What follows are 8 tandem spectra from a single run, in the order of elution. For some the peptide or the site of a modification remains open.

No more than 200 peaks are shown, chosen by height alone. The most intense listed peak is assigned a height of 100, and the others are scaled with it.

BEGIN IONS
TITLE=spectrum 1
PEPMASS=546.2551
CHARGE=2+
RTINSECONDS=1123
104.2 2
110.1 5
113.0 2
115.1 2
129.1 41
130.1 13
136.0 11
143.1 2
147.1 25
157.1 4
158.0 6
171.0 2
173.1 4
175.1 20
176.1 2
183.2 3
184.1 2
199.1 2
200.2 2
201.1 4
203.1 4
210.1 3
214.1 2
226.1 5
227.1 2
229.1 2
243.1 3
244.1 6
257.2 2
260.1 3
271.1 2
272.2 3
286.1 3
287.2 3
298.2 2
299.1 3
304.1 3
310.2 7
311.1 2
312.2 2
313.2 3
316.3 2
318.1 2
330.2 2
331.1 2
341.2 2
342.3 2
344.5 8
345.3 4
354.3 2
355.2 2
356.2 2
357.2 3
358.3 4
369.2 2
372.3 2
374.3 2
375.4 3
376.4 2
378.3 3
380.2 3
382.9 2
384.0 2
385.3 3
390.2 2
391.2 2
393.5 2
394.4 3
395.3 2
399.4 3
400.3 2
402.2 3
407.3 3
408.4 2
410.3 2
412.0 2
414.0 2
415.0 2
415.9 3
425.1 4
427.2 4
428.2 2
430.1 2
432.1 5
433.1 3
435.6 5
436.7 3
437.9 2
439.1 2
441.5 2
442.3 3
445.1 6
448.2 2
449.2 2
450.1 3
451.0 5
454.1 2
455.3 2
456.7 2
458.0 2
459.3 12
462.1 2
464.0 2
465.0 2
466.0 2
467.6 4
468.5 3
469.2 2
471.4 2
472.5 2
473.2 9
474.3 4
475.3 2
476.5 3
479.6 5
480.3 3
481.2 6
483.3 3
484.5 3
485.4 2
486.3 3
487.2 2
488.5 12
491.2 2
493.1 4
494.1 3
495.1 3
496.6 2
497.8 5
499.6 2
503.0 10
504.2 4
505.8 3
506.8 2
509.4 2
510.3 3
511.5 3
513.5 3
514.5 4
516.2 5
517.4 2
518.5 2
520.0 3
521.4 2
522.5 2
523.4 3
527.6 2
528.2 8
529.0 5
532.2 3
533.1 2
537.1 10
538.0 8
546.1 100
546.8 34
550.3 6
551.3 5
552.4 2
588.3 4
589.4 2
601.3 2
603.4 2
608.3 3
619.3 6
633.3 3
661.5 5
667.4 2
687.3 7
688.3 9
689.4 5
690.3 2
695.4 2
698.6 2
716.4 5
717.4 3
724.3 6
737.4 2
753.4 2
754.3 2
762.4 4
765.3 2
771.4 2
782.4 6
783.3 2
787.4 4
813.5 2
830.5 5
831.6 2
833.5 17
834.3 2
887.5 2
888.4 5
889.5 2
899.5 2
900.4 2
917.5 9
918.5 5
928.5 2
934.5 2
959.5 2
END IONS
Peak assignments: y1-H2O 129.1; imm(Y) 136.0; y1 or a2 147.1; b2-H2O 157.1; b2 175.1; b3-H2O 244.1; y2 310.2; y7 2+ 459.3; y3 473.2; y3 M+1 474.3; b5-H2O 486.3; y8 2+ 503.0; b5 504.2; y4 588.3; y4 M+1 589.4; b6-H2O 601.3; b6 619.3; y5 716.4; b7-NH3 765.3; b7 782.4; b7 M+1 783.3; y6 830.5; y6 M+1 831.6; y7 917.5; y7 M+1 918.5
Peptide matches:
1. SSSNKDYYK: 99%
Monoisotopic mass: 1090.4931 Da; Mass error: +2.3 ppm; Specificity: one end was not made by the enzyme; Order not shown by the fragments: Y8-K9

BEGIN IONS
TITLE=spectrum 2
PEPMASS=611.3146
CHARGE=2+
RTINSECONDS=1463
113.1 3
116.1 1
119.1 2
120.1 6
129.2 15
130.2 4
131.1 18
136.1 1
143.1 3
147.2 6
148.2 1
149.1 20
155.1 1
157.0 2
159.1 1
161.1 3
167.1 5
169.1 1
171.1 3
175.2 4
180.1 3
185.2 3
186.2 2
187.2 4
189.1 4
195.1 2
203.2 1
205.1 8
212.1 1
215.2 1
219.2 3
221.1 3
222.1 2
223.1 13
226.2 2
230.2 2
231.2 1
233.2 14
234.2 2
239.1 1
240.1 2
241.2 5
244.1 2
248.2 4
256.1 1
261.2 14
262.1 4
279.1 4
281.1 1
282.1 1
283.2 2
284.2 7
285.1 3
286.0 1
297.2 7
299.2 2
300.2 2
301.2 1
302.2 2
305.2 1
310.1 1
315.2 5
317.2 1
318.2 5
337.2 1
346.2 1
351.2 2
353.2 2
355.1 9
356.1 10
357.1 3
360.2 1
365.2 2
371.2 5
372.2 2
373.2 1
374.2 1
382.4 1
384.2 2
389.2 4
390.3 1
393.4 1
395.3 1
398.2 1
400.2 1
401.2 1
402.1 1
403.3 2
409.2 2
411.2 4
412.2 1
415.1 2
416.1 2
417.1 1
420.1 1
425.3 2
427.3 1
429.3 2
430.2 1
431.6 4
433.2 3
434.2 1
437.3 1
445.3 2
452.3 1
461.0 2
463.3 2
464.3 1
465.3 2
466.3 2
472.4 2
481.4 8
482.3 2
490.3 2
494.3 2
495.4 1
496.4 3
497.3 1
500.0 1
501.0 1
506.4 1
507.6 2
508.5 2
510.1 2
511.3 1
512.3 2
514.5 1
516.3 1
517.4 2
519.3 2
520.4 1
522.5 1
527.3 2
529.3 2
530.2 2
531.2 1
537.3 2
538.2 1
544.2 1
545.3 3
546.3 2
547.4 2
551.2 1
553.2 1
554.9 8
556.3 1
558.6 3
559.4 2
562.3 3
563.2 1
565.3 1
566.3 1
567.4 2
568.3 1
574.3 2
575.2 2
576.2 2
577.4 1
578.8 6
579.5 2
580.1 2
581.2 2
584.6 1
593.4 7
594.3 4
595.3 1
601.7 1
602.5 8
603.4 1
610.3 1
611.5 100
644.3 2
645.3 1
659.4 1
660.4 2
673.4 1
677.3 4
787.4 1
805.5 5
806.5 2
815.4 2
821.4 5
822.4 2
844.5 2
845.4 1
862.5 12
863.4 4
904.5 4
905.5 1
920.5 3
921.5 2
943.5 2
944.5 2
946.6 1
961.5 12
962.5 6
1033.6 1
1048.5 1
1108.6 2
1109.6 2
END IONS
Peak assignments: imm(F) 120.1; y1-H2O 129.2; y1 147.2; a2 233.2; y2 or b2 261.2; y3 318.2; b3 360.2; y7 2+ 403.3; y4 433.2; y4 M+1 434.2; y10 2+ 554.9; y5 562.3; y5 M+1 563.2; precursor-H2O 2+ 602.5; y6 677.3; y7-H2O 787.4; y7 805.5; y7 M+1 806.5; y8-H2O 844.5; y8 862.5; y8 M+1 863.4; b8 904.5; b8 M+1 905.5; y9 961.5; y9 M+1 962.5; y10 1108.6; y10 M+1 1109.6
Peptide matches:
1. IFVGKDEN(deam)GNK: 50%
2. IFVGKDENGN(deam)K: 35%
These differ only in where the modification sits.

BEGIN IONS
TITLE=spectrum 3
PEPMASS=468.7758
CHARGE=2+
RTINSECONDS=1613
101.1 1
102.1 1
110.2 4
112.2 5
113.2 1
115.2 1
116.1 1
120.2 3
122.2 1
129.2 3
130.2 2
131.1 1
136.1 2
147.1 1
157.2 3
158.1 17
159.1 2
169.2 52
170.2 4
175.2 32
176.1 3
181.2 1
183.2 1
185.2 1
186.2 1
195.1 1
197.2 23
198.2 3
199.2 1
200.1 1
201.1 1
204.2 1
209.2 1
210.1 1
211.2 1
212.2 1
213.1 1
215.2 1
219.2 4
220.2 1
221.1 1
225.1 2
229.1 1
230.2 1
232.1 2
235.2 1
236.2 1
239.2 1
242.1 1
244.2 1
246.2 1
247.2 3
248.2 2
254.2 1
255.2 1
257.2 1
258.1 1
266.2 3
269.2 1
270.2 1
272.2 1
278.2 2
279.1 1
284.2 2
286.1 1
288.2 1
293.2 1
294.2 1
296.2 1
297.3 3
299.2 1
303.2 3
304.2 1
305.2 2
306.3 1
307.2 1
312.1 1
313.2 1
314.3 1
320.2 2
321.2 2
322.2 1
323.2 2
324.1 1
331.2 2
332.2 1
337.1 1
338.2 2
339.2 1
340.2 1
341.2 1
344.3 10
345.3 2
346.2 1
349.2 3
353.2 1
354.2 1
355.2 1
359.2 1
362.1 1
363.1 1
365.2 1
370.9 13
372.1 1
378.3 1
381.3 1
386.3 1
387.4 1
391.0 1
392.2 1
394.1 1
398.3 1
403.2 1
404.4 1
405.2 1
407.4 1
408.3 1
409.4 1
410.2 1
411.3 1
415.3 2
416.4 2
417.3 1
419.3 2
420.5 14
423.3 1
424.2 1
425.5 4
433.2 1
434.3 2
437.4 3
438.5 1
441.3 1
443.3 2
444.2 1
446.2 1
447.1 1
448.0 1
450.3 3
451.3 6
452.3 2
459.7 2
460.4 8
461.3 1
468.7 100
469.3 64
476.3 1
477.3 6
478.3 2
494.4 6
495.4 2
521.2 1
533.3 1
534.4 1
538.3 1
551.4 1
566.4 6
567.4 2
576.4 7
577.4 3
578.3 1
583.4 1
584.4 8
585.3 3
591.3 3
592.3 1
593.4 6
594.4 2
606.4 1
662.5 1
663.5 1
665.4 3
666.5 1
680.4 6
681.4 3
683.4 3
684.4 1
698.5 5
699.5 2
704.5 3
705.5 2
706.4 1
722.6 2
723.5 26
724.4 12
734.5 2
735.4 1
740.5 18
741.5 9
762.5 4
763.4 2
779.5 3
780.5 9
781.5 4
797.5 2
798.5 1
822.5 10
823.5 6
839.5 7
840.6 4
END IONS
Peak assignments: imm(F) 120.2; imm(Y) 136.1; y1-NH3 158.1; a2 169.2; y1 175.2; b2 197.2; y2-NH3 314.3; y2 331.2; b3 344.3; y5 2+ 370.9; y6 2+ 420.5; b4 443.3; y3-NH3 477.3; y3-NH3 M+1 478.3; y3 494.4; y3 M+1 495.4; y4-NH3 576.4; y4-NH3 M+1 577.4; y4 593.4; y4 M+1 594.4; y5-NH3 723.5; y5-NH3 M+1 724.4; y5 740.5; y5 M+1 741.5; b6 762.5; b6 M+1 763.4; y6-NH3 822.5; y6-NH3 M+1 823.5; y6 839.5; y6 M+1 840.6
Peptide matches:
1. PVFVYRR: 99%
Monoisotopic mass: 935.5341 Da; Mass error: +3.1 ppm; Order not shown by the fragments: none

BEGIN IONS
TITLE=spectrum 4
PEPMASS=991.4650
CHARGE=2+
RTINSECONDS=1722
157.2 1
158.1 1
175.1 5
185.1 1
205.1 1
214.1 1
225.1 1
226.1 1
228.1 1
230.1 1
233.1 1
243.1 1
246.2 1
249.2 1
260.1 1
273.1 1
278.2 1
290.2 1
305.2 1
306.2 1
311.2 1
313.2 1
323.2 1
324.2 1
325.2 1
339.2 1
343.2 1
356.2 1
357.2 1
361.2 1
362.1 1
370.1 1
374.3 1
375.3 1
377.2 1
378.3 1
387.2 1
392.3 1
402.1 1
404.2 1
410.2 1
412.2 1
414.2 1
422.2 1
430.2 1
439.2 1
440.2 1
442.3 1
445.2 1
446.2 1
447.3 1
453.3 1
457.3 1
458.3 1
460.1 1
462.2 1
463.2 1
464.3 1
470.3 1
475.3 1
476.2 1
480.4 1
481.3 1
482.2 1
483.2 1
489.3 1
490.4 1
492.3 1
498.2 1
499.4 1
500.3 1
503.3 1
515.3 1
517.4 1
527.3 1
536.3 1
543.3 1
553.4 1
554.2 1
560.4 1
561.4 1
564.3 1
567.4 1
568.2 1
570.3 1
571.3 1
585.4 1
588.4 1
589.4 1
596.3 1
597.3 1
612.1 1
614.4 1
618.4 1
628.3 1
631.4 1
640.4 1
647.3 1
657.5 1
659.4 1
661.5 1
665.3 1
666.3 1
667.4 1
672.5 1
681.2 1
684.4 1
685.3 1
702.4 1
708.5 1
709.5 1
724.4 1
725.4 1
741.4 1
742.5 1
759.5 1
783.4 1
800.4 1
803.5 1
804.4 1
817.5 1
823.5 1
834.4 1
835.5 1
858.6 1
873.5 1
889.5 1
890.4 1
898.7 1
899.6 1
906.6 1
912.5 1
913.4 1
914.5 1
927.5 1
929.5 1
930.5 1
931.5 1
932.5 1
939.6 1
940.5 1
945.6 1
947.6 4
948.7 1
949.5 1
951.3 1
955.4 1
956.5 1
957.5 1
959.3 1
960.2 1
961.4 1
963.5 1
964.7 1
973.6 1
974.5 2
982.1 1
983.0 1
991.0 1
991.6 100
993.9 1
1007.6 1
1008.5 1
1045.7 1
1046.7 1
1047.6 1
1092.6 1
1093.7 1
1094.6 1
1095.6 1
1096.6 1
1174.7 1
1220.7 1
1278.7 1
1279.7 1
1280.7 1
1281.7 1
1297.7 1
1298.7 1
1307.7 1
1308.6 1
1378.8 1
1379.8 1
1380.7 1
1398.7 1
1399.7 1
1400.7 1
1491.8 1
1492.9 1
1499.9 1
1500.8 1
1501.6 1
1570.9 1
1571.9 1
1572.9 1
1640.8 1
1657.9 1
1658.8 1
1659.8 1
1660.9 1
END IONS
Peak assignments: y2-H2O 228.1; y2 246.2; b2 249.2; y3-H2O 356.2; b3 377.2; b3 M+1 378.3; y4 489.3; b4 490.4; b5-H2O 585.4; b8 890.4; y9 1092.6; y9 M+1 1093.7; y12 1379.8; y12 M+1 1380.7
Peptide matches:
1. TM(ox)QLLASQ(deam)EC(cam)GKEDQVK: 55%
2. TM(ox)QLLASQEC(cam)GKEDQVK with an M+1 precursor: 10%
A deamidated peptide is hard to tell from a heavier isotope of the unmodified one.

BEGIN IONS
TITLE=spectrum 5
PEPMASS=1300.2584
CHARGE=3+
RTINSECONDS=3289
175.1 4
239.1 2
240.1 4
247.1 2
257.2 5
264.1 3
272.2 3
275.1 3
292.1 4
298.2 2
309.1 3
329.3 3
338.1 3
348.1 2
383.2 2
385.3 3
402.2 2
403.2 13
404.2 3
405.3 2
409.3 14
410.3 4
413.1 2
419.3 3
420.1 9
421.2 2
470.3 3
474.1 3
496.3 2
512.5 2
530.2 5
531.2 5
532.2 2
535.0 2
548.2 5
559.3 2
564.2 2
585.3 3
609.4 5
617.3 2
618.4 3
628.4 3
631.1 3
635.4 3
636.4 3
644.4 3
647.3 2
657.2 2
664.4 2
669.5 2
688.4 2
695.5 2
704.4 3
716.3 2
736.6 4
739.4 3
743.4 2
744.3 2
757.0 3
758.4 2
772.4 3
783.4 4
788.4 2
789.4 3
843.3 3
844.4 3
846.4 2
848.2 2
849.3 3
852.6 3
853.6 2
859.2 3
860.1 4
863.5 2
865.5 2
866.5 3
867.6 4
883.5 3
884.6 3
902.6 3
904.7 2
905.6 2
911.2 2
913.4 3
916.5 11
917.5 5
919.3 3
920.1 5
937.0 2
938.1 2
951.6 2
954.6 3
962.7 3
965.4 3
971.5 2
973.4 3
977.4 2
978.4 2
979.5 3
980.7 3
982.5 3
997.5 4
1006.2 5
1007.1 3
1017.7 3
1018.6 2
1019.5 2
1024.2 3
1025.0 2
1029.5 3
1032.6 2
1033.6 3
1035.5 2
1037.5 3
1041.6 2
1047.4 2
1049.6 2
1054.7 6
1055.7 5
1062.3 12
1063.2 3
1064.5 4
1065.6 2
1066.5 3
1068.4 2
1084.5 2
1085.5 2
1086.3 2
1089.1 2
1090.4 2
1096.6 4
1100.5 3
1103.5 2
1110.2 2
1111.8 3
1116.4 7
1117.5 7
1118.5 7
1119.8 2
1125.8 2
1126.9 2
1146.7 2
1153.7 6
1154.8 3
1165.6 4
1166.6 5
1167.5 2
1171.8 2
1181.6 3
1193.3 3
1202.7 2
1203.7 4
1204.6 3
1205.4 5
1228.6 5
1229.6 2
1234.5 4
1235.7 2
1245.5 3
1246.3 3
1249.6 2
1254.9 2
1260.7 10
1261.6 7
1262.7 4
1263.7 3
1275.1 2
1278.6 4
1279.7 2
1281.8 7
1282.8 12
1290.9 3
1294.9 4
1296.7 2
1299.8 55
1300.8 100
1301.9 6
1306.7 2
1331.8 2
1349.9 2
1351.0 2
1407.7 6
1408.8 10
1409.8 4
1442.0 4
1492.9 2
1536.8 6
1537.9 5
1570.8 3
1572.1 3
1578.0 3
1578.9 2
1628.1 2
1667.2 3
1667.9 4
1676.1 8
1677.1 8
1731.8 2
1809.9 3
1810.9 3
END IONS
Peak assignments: y1 175.1; b2-NH3 275.1; b2 292.1; b3-H2O 402.2; b3-NH3 403.2; b3-NH3 M+1 404.2; y3 409.3; y3 M+1 410.3; b3 420.1; b3 M+1 421.2; b4 548.2; y5 609.4; b6 758.4; y6 772.4; y8 916.5; y8 M+1 917.5; b17 2+ 937.0; y9 1029.5; y19 2+ 1062.3; y11 1203.7; y11 M+1 1204.6; b11 1234.5; b11 M+1 1235.7; y22 2+ 1254.9; y12 1260.7; y12 M+1 1261.6; y13 1407.7; y14 1536.8; y14 M+1 1537.9; y29 2+ 1570.8; y31 2+ 1676.1; y16 1809.9; y16 M+1 1810.9
Peptide matches:
1. QYQQPLGSDGC(cam)GVQEQPTDC(cam)IEFGSSLGSYSLPHR with an M+1 precursor: 90%
Monoisotopic mass: 3896.7370 Da; Order not shown by the fragments: Q1-Y2, P5-L6, G7-C11, G12-V13, Q14-Q16, T18-D19, C20-I21, G28-S29, S31-L32, P33-H34

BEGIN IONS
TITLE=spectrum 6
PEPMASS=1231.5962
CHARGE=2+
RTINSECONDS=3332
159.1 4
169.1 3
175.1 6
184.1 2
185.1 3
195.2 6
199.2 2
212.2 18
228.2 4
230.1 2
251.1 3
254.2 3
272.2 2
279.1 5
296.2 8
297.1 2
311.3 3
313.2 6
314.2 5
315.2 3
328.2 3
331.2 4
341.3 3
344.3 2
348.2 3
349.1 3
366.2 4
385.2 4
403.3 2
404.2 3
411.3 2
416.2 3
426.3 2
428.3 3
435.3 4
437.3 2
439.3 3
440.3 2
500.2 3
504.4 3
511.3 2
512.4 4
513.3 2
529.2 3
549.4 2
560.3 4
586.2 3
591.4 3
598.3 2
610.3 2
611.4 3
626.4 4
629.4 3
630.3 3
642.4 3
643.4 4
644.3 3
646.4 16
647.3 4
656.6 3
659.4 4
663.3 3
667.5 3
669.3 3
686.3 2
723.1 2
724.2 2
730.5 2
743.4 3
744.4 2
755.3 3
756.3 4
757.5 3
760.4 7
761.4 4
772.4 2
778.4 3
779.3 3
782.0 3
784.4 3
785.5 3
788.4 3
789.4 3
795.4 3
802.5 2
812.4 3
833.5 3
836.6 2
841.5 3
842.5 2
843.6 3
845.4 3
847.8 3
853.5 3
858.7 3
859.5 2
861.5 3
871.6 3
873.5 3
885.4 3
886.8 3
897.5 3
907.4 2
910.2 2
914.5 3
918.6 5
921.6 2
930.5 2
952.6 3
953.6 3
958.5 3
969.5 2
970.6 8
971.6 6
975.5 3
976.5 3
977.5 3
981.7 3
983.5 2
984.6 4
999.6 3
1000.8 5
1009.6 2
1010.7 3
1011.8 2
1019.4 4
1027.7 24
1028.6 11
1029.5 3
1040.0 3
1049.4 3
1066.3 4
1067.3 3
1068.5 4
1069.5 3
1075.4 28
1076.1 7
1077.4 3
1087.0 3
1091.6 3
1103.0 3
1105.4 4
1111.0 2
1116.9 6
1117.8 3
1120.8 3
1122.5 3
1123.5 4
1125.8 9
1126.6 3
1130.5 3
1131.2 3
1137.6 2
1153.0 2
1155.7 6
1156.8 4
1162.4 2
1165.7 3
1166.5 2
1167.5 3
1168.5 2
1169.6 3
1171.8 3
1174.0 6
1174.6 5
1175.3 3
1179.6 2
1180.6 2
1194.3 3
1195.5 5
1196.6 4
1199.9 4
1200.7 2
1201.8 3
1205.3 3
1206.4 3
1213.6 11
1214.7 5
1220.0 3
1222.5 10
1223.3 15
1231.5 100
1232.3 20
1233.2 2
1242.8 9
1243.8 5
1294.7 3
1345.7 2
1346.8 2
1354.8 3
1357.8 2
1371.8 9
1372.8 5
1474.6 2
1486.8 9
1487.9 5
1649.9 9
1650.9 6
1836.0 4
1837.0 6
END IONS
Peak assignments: imm(W) 159.1; a2 184.1; b2-NH3 195.2; b2 212.2; b3-NH3 296.2; b3 313.2; y3 435.3; y4 549.4; b6 626.4; y5-NH3 629.4; y5 646.4; y5 M+1 647.3; y6 760.4; y6 M+1 761.4; b7-NH3 795.4; b7 812.4; y7 873.5; y8-H2O 952.6; b8-NH3 958.5; y8 970.6; y8 M+1 971.6; b8 975.5; y9-H2O 1009.6; y9 1027.7; y9 M+1 1028.6; y18 2+ 1075.4; y19 2+ 1125.8; y10 1155.7; y10 M+1 1156.8; precursor-H2O 2+ 1222.5; y11 1242.8; y11 M+1 1243.8; y12-NH3 1354.8; y12 1371.8; y12 M+1 1372.8; y13 1486.8; y13 M+1 1487.9; y14 1649.9; y14 M+1 1650.9; y15 1836.0; y15 M+1 1837.0
Peptide matches:
1. NPTPSEWYDESKGPLNPNFLR with an M+1 precursor: 99%
Monoisotopic mass: 2460.1710 Da; Order not shown by the fragments: N1-P2, P4-E6, F19-R21

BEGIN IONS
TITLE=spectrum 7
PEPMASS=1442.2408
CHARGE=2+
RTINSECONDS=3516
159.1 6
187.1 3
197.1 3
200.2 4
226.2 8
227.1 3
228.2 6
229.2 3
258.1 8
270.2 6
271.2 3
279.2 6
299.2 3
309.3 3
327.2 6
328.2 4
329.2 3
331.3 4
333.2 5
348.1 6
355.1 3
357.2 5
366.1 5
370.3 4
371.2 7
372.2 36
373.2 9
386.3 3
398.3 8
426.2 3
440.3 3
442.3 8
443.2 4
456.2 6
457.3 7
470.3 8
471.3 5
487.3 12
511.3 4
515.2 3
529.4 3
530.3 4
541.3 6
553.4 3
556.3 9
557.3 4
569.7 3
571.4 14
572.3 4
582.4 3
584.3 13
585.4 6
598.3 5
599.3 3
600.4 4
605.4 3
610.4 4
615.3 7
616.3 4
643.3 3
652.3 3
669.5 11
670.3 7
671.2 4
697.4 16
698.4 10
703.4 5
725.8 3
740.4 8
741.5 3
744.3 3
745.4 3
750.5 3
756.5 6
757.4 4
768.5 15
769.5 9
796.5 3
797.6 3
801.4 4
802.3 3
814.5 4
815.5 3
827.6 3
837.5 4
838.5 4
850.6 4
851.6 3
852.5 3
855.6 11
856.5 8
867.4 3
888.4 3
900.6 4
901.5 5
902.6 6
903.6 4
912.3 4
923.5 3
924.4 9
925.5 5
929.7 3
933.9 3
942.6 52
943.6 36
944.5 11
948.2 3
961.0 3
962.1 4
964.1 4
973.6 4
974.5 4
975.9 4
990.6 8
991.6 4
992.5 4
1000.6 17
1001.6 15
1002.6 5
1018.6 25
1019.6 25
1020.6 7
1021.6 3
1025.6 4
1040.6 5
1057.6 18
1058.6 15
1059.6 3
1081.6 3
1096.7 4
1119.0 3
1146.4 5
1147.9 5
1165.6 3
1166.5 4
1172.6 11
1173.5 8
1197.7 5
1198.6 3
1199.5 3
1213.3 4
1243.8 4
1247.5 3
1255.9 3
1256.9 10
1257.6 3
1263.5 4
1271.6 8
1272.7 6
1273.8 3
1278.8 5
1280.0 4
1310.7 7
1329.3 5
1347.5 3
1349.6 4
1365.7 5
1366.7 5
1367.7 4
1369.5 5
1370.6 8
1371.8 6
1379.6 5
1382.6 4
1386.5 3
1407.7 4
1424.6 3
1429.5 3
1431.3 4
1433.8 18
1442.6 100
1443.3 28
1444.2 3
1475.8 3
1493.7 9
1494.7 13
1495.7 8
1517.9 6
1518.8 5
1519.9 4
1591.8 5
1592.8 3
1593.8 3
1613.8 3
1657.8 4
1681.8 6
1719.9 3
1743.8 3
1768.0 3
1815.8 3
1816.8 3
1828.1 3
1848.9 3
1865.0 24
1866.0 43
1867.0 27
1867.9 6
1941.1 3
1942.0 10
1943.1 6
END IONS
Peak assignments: imm(W) 159.1; a2 200.2; b2 228.2; b3-H2O 309.3; b3 327.2; a4 370.3; y3 372.2; y3 M+1 373.2; b4 398.3; y4-NH3 470.3; y4 487.3; a5 556.3; b5 584.3; b5 M+1 585.4; y5-NH3 598.3; y5 615.3; y5 M+1 616.3; a6 669.5; b6 697.4; y6 744.3; b7-H2O 750.5; b7 768.5; b7 M+1 769.5; a8 827.6; b8-H2O 837.5; b8 855.6; y8 942.6; y8 M+1 943.6; a9 990.6; b9-H2O 1000.6; b9 1018.6; y9 1057.6; y9 M+1 1058.6; y10 1172.6; y10 M+1 1173.5; y11 1271.6; y11 M+1 1272.7; y22 2+ 1278.8; b12 1365.7; b12 M+1 1366.7; y12 1370.6; y12 M+1 1371.8; b13-H2O 1494.7; b13-H2O M+1 1495.7; y13 1517.9; y13 M+1 1518.8; y15 1768.0; y16 1865.0; b17 1941.1
Peptide matches:
1. KVVAWLASYPSYFVVDDPTEKDPQK with an M+1 precursor: 99%
Monoisotopic mass: 2881.4538 Da; Order not shown by the fragments: K1-V2, S11-Y12, P18-T19, P23-K25

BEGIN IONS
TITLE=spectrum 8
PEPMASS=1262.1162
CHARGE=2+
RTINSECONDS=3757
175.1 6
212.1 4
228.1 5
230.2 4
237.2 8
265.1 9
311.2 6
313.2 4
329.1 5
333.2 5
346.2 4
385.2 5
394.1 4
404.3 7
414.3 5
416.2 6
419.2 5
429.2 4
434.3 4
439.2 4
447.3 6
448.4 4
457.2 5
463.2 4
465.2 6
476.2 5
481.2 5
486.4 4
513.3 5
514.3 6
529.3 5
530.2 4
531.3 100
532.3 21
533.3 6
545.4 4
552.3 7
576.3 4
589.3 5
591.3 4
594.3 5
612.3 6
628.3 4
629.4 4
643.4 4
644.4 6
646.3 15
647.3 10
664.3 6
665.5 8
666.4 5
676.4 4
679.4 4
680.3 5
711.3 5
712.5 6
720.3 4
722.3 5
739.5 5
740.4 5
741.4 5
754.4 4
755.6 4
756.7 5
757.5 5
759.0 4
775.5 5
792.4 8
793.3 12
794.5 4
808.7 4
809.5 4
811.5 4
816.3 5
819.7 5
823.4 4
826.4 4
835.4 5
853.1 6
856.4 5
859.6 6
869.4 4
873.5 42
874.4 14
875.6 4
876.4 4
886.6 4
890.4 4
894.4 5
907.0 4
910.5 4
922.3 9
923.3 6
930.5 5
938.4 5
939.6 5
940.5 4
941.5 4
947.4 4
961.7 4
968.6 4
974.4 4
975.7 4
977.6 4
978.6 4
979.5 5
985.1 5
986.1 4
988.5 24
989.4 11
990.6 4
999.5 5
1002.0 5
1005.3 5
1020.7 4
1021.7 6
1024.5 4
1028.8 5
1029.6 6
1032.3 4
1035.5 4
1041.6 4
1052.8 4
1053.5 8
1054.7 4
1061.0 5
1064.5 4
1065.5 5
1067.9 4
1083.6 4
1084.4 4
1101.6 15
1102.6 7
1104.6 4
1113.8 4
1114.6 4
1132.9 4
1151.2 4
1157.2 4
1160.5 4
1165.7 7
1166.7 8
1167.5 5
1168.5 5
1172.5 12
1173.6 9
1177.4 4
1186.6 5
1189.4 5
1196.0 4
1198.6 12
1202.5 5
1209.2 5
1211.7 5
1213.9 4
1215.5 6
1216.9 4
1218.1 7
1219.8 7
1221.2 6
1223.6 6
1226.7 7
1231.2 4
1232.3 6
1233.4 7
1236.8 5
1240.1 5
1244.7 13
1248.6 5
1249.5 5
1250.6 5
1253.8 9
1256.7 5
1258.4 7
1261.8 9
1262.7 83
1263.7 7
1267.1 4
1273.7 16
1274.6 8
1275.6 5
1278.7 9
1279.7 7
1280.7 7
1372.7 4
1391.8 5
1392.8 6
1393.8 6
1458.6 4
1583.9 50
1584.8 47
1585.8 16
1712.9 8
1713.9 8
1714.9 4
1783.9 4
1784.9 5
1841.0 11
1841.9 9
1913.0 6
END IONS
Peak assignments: y1 175.1; a2 237.2; b2 265.1; y3-H2O 416.2; y3 434.3; b4-H2O 447.3; b4 465.2; y4-H2O 513.3; y4-NH3 514.3; y4 531.3; y4 M+1 532.3; b5-H2O 594.3; b5 612.3; y5 646.3; b6-H2O 665.5; b6-H2O M+1 666.4; a7 712.5; b7 740.4; y15 2+ 792.4; b8-H2O 793.3; b8-H2O M+1 794.5; b8 811.5; y8-NH3 856.4; y8 873.5; y8 M+1 874.4; b9-H2O 922.3; b9-H2O M+1 923.3; y9 988.5; y9 M+1 989.4; y10 1101.6; y10 M+1 1102.6; y11 1172.5; y11 M+1 1173.6; b12 1250.6; y12 1273.7; y12 M+1 1274.6; y13 1372.7; y15 1583.9; y15 M+1 1584.8; y16 1712.9; y16 M+1 1713.9; y17 1783.9; y17 M+1 1784.9; y18 1841.0; y18 M+1 1841.9
Peptide matches:
1. TYLSFAGAEPNVTALN(deam)GAVDPMQR: 95%
Monoisotopic mass: 2522.2111 Da; Mass error: +2.7 ppm; Order not shown by the fragments: T1-Y2, L3-S4, P10-N11, G17-V19, M22-Q23

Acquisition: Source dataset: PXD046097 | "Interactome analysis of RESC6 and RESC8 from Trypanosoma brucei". The analysed material came from Trypanosoma brucei. The study asks how the organizer protein RESC14 shapes protein interactions within the RNA editing substrate binding complex in Trypanosoma brucei mitochondria. RESC6 and RESC8 were TurboID-tagged in a RESC14 RNAi background, biotinylated mitochondrial proteins were pulled down with streptavidin, and the parental 29-13 cells served as the negative control. Recorded for this sample: strain: procyclic form 29-13; material: mitochondrial extract; extract: streptavidin pulldown of biotinylated proteins; genotype: RESC6-TurboID, RESC14 RNAi. Proteolysis was carried out with trypsin. Instrument: Orbitrap Fusion Lumos (fragmentation by HCD). MS2 resolution: low (0.5 m/z tolerance).